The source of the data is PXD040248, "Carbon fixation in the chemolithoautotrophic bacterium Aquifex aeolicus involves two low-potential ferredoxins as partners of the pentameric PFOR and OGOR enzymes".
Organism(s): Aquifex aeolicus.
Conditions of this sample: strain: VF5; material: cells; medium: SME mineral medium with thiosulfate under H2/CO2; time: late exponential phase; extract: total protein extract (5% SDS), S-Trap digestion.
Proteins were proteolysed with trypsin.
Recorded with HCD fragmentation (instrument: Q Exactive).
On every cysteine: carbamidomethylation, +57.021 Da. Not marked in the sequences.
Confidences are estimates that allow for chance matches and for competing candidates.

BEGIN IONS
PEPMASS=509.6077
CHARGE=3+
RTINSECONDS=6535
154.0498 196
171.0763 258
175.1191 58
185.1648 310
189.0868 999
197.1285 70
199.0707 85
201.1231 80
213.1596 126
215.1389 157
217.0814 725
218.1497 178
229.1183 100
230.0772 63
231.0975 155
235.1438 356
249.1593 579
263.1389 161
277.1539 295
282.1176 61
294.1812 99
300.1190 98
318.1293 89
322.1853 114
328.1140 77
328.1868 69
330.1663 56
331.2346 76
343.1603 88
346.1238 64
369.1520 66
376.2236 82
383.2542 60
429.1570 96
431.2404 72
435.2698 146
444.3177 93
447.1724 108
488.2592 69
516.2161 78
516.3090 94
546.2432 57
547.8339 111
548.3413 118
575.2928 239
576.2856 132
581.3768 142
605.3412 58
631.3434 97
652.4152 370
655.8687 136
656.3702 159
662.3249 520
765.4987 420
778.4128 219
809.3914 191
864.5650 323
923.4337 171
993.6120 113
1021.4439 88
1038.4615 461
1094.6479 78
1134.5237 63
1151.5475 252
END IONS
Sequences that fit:
1. SETDTEVIAHLIAK (99%)
Modifications: none | Theoretical neutral mass: 1525.7988 Da | Precursor error: +1.6 ppm | Intensity explained: 44% | Species: Aquifex aeolicus | Observed mass: 1525.801 Da
Peak annotations: a2 189.0868, b2 217.0814, y7 765.4987, y6 652.4152, y8 864.5650, y2 218.1497, y12++ 13C 656.3702, internal IAHL 435.2698, y5 581.3768, y12++ 655.8687, internal IAH 322.1853, y9 993.6120, y10++ 547.8339, internal ETDT 447.1724, b3-H2O 300.1190, y4 444.3177, b3 318.1293, b2-H2O 199.0707, y2-NH3 201.1231, y10 1094.6479, internal ETD-H2O 328.1140, y3 331.2346, internal ETD 346.1238, y7++ 383.2542, y11++ 605.3412, internal TEV 330.1663
Looks chimeric with: IYVLDNFSSGHFK/3 at m/z 509.59, with b2 277.1539, y2 294.1812, b3 376.2236, y3 431.2404, y4 488.2592, y5 575.2928, y6 662.3249, y7 809.3914, y8 923.4337, y9 1038.4615, y10 1151.5475